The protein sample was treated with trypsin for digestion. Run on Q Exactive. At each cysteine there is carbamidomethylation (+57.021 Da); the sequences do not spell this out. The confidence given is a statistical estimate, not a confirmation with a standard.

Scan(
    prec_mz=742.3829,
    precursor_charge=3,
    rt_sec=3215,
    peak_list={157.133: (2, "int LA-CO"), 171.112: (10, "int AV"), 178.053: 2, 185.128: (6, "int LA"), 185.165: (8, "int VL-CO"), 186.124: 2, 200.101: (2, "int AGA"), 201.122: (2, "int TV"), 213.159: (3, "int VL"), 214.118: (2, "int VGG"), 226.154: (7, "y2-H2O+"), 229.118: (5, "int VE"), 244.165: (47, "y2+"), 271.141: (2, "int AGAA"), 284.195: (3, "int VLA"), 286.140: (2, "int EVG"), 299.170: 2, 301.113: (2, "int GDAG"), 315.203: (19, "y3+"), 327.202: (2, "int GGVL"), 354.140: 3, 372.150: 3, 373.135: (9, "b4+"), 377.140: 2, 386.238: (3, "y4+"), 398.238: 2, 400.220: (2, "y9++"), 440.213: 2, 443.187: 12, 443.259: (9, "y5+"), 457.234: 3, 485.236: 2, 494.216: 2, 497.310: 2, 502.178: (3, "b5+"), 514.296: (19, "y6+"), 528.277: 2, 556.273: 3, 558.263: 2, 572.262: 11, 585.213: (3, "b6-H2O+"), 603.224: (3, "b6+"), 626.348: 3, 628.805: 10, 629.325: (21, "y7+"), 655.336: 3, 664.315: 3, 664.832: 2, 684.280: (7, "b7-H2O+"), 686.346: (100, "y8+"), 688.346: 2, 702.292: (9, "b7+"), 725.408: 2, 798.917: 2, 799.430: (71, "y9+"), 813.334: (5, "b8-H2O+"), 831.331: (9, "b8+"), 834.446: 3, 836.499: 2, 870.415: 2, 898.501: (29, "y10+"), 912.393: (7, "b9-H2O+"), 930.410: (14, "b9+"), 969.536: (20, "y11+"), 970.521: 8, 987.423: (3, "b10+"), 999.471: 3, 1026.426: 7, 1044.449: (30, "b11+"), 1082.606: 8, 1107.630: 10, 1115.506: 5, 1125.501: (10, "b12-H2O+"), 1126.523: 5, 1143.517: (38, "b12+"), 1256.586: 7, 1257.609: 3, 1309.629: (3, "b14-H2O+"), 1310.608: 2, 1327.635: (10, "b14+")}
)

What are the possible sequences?
AGEDETVEVGGVLAVIGDAGAAPK
ID confidence: confident